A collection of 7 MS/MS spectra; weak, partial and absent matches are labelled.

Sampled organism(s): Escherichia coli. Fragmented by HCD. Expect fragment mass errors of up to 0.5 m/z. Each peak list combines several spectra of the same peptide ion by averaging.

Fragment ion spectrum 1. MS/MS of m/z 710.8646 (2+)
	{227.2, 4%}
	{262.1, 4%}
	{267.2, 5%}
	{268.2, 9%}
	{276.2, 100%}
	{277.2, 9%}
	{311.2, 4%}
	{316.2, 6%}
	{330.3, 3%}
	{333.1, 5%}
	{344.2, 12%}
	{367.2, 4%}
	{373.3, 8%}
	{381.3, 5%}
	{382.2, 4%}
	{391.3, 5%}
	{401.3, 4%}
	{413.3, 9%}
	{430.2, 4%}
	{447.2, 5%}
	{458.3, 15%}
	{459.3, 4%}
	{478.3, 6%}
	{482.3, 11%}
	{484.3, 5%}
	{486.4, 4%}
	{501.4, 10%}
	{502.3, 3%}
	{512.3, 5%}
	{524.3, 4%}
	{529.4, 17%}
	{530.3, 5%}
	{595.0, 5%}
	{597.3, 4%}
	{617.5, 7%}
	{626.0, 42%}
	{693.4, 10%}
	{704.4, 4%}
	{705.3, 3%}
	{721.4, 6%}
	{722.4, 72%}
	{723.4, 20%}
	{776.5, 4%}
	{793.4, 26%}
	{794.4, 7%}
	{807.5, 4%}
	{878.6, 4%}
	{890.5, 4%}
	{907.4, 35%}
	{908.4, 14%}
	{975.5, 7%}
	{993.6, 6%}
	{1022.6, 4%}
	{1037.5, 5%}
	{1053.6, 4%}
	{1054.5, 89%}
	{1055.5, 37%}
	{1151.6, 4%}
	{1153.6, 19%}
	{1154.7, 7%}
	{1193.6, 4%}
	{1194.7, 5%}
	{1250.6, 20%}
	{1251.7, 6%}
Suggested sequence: GIPVFNAPFSN[Deamidated]TR 99%
Modified residues: deamidation on N11 | Explained intensity: 69% | Cleavages seen: 9 of 12
Peak assignments: b3 (268.2), y2 (276.2), b4 (367.2), y3-H2O (373.3), y3 (391.3), y4 (478.3), a5 (486.4), y11²⁺ (626.0), y6-H2O (704.4), y6 (722.4), y6 M+1 (723.4), y7 (793.4), y7 M+1 (794.4), y8-NH3 (890.5), y8 (907.4), y8 M+1 (908.4), y9-NH3 (1037.5), y9 (1054.5), y9 M+1 (1055.5), y10 (1153.6), y10 M+1 (1154.7), y11 (1250.6), y11 M+1 (1251.7)

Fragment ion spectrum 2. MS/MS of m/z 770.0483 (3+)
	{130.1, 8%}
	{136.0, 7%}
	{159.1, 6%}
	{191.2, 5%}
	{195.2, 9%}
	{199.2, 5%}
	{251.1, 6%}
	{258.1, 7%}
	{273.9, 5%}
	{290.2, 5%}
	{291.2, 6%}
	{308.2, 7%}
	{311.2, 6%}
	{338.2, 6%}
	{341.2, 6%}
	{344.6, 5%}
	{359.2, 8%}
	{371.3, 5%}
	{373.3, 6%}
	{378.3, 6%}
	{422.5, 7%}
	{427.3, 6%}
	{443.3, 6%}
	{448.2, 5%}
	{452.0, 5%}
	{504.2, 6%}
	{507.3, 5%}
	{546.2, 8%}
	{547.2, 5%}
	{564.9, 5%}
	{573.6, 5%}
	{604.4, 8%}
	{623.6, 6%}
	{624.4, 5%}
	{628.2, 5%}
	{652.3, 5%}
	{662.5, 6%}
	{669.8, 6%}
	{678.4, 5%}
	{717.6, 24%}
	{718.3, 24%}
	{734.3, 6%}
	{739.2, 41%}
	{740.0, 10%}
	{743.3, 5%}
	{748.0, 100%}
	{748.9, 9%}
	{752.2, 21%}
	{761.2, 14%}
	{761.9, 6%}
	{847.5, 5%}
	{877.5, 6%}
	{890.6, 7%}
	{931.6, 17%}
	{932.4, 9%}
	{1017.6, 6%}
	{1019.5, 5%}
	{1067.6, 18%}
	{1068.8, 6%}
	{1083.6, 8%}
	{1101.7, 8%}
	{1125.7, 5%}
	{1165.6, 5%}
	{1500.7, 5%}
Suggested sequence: GHLPTLDLTASTGISDTSYSGSK 98%
Modified residues: none | Explained intensity: 18% | Cleavages seen: 9 of 22
Peak assignments: y1-NH3 (130.1), b2 (195.2), b3-H2O (290.2), y3 (291.2), b3 (308.2), y4 (378.3), b12²⁺ (604.4), y6 (628.2), b8 (847.5), y9 (931.6), y9 M+1 (932.4), b10 (1019.5), y11-H2O (1083.6), y11 (1101.7)

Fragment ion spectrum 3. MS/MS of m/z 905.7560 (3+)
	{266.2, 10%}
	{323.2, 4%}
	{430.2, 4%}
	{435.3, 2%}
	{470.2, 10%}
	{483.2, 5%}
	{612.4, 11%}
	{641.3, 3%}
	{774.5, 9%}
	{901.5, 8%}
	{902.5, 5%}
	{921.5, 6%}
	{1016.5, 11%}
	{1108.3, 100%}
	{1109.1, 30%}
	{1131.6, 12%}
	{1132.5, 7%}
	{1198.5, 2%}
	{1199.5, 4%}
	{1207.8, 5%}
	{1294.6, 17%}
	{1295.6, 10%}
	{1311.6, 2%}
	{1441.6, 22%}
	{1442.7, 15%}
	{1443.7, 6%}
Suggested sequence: GDEAQPNEEGL[Label:13C(6)]KFYDDMFDELL[Label:13C(6)]K 90%
Modified residues: a heavy SILAC label on L11 and a heavy SILAC label on L22 | Explained intensity: 72% | Cleavages seen: 8 of 22
Peak assignments: y2 (266.2), b5-H2O (483.2), y7 (901.5), y7 M+1 (902.5), y8 (1016.5), y18²⁺ (1108.3), y9 (1131.6), y9 M+1 (1132.5), y20-H2O²⁺ (1198.5), y20²⁺ (1207.8), y10 (1294.6), y10 M+1 (1295.6), y11 (1441.6), y11 M+1 (1442.7)

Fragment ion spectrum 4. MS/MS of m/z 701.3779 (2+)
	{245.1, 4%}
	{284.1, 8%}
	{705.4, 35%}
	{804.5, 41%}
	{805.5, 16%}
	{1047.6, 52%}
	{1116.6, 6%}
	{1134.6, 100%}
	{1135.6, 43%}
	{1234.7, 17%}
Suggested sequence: APVSGWVTNLTTR 90%
Modified residues: none | Explained intensity: 91% | Cleavages seen: 4 of 12
Peak assignments: y6 (705.4), y7 (804.5), y7 M+1 (805.5), y9 (1047.6), y10-H2O (1116.6), y10 (1134.6), y10 M+1 (1135.6)

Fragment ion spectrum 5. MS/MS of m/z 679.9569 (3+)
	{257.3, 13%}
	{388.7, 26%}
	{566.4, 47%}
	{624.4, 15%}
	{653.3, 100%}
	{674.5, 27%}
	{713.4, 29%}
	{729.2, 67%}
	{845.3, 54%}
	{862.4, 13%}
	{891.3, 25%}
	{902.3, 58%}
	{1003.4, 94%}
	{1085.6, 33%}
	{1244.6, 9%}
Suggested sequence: KQSVDAM[Oxidation]LM[Oxidation]TGDSYDC[Carbamidomethyl]GK 60%
Peak assignments: b2 (257.3), b7²⁺ (388.7), y10-H2O²⁺ (566.4), y5-H2O (624.4), y6 (729.2), y16²⁺ (891.3), y11-H2O (1244.6)

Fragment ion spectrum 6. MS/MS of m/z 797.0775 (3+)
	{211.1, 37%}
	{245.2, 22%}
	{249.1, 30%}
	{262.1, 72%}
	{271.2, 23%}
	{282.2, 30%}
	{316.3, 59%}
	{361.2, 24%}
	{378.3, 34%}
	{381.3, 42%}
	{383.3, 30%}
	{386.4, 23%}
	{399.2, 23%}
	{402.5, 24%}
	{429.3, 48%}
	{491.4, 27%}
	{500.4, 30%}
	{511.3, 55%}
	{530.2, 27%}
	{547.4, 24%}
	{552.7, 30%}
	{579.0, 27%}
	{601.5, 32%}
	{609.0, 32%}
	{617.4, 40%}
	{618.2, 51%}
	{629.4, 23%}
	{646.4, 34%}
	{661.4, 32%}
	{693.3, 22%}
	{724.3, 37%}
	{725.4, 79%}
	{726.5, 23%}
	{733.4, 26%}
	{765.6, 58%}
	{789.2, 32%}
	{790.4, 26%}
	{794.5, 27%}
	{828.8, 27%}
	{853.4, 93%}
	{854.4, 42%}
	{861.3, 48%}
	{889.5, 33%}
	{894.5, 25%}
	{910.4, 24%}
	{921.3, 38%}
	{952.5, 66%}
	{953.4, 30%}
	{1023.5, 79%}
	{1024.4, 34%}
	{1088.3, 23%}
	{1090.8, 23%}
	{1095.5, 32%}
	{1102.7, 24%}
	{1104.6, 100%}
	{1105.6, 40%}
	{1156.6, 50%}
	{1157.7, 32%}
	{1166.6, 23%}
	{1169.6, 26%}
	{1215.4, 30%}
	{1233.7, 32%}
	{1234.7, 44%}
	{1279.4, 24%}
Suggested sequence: IYVGNVPIGDGAPIAVQSM[Oxidation]TNTR 90%
Modified residues: oxidation on M19 | Explained intensity: 34% | Cleavages seen: 8 of 22
Peak assignments: a2 (249.1), y4 (491.4), b5-NH3 (530.2), b5 (547.4), b12²⁺ (579.0), y11²⁺ (617.4), b6-NH3 (629.4), b6 (646.4), y6 (725.4), y6 M+1 (726.5), y7 (853.4), y7 M+1 (854.4), y8 (952.5), y8 M+1 (953.4), y9 (1023.5), y9 M+1 (1024.4), b12 (1156.6), b12 M+1 (1157.7), y11 (1233.7)

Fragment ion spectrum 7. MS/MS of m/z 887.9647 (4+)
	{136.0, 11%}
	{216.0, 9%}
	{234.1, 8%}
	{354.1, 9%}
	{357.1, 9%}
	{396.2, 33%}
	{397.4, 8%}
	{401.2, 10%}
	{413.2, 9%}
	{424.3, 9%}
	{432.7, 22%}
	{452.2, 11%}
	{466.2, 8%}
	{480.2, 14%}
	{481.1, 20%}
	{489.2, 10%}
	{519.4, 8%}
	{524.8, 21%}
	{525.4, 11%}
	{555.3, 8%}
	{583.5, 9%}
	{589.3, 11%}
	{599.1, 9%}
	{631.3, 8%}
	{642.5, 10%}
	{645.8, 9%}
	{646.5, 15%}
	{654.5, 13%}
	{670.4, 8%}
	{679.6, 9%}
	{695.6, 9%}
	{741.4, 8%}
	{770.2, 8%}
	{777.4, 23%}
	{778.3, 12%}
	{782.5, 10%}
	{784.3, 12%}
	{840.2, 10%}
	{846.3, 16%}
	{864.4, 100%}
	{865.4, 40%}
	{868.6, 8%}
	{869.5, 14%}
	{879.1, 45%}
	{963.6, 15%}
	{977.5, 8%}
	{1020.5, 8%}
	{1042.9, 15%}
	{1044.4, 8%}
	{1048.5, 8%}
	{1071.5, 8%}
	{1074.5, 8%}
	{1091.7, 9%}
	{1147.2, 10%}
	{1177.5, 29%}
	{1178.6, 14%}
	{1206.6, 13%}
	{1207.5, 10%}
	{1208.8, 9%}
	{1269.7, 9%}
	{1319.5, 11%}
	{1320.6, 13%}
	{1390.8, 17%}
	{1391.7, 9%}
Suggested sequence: PQAVPN[Deamidated]AVSIAELVSPITGDVVALDQVPDEAFASK 90%
Modified residues: deamidation on N6 | Explained intensity: 28% | Cleavages seen: 7 of 34
Peak assignments: y2 (234.1), b4 (396.2), b4 M+1 (397.4), y8²⁺ (432.7), y4 (452.2), y8 (864.4), y10-NH3 (1074.5), y10 (1091.7), y11 (1206.6), y11 M+1 (1207.5), y12 (1319.5), b14 or y13 (1390.8)